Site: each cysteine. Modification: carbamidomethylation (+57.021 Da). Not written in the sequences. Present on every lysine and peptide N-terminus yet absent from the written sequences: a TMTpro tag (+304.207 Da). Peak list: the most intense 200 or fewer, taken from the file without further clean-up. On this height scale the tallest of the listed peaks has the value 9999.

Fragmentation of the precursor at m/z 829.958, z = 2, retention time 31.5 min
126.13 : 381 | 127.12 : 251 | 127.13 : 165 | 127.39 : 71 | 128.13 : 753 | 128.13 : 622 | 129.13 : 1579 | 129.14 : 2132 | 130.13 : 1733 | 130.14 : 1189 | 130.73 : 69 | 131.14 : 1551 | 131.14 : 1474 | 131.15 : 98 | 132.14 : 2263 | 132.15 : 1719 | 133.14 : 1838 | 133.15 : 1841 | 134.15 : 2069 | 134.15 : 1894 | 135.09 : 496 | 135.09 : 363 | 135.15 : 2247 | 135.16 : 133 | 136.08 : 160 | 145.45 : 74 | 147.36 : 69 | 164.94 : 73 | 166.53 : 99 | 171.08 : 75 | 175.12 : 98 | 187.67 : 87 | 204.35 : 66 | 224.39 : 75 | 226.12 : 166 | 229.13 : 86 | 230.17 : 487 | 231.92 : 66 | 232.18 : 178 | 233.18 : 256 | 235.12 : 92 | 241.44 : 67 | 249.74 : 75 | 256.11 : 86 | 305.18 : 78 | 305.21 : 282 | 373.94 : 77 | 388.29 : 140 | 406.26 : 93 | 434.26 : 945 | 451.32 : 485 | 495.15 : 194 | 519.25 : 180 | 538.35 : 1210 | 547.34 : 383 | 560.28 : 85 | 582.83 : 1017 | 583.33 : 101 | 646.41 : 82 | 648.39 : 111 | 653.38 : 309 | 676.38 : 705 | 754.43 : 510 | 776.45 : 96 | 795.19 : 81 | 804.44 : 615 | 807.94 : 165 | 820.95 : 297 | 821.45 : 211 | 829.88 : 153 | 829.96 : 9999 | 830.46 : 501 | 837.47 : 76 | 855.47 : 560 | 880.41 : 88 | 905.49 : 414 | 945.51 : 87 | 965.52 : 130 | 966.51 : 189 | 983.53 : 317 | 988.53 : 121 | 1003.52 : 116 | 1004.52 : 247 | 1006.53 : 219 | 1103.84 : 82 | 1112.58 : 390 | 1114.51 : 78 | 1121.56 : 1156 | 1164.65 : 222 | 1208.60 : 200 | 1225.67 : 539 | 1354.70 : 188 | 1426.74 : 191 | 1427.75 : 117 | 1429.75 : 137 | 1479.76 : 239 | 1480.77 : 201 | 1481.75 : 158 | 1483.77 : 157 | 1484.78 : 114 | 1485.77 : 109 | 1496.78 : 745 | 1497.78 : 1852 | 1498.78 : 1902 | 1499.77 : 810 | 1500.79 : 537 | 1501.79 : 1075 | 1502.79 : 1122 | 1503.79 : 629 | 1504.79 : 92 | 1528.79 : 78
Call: ELEQTTDSK
Confidence in the match: 99%
Competing matches: none
PTMs: only the fixed ones; Calculated monoisotopic mass: 1657.9020 Da; Explained intensity: 73%; Bonds covered: 8 of 8; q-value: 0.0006; Observed mass: 1657.901 Da
Assignments: 126.13 (reporter ion); 127.12 (reporter ion); 127.13 (reporter ion); 128.13 (reporter ion); 128.13 (reporter ion); 129.13 (reporter ion); 129.14 (reporter ion); 130.13 (reporter ion); 130.14 (reporter ion); 131.14 (reporter ion); 131.14 (reporter ion); 131.15 (reporter ion); 132.14 (reporter ion); 132.15 (reporter ion); 133.14 (reporter ion); 133.15 (reporter ion); 134.15 (reporter ion); 134.15 (reporter ion); 135.15 (reporter ion); 135.16 (reporter ion); 305.21 (tag ion); 406.26 (a1); 434.26 (b1); 451.32 (y1); 538.35 (y2); 547.34 (b2); 648.39 (a3); 653.38 (y3); 676.38 (b3); 754.43 (y4); 776.45 (a4); 804.44 (b4); 820.95 (p-H2O++); 829.96 (p++); 830.46 (p++ M+1); 855.47 (y5); 905.49 (b5); 965.52 (y6-H2O); 966.51 (y6-NH3); 983.53 (y6); 988.53 (b6-H2O); 1006.53 (b6); 1112.58 (y7); 1121.56 (b7); 1208.60 (b8); 1225.67 (y8)

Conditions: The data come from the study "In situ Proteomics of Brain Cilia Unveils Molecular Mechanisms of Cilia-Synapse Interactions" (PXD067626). The origin of the sample is Mus musculus. Experimental condition: extract: streptavidin-enriched biotinylated proteins; fraction: fraction 2. Protease: trypsin. Fragmentation was done with HCD.